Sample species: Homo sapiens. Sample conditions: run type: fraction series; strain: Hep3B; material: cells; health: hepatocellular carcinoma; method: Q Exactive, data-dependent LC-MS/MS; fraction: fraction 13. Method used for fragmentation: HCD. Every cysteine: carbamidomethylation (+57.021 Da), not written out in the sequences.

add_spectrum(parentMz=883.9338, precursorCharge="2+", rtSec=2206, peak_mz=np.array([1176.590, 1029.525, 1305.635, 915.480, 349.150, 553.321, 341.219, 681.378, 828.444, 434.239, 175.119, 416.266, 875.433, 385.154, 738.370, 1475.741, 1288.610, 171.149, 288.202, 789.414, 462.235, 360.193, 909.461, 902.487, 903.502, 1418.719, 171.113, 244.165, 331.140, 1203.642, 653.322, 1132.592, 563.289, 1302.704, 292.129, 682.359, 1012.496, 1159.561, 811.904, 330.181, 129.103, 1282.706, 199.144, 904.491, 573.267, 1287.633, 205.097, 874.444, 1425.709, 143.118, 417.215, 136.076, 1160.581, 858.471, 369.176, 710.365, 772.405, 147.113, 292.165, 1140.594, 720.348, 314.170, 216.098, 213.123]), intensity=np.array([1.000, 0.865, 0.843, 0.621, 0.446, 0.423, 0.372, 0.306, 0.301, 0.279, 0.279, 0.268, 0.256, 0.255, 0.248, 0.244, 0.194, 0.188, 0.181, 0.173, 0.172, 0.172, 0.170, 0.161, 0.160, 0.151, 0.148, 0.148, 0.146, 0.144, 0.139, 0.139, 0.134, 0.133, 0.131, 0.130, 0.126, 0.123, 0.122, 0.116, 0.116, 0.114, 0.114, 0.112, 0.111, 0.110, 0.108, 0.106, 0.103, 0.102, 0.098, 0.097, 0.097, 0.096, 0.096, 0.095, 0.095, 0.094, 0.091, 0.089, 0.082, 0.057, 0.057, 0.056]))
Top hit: SGFGLEFNSFQHQLR
Conf.: firm, 99%
Competing matches: none in contention
Mods: none; Mass error: -0.3 ppm; Share of listed intensity explained: 63%; Protein: Activating signal cointegrator 1 (TRIP4, Q15650); Position in protein: 407-421; Protein's organism: Homo sapiens; Observed mass: 1765.853 Da; Residues the ladder does not order: S1-G2
Interpreted peaks: 143.118 internal GL-CO, 171.113 internal GL, 175.119 y1, 205.097 internal GF, 288.202 y2, 292.129 b3, 331.140 b4-H2O, 349.150 b4, 416.266 y3, 434.239 a5, 462.235 b5, 553.321 y4, 573.267 b6-H2O, 653.322 y10²⁺, 681.378 y5, 738.370 y12²⁺, 811.904 y13²⁺, 828.444 y6, 915.480 y7, 1012.496 y8-NH3, 1029.525 y8, 1159.561 y9-NH3, 1176.590 y9, 1287.633 y10-H2O, 1288.610 y10-NH3, 1305.635 y10, 1418.719 y11, 1475.741 y12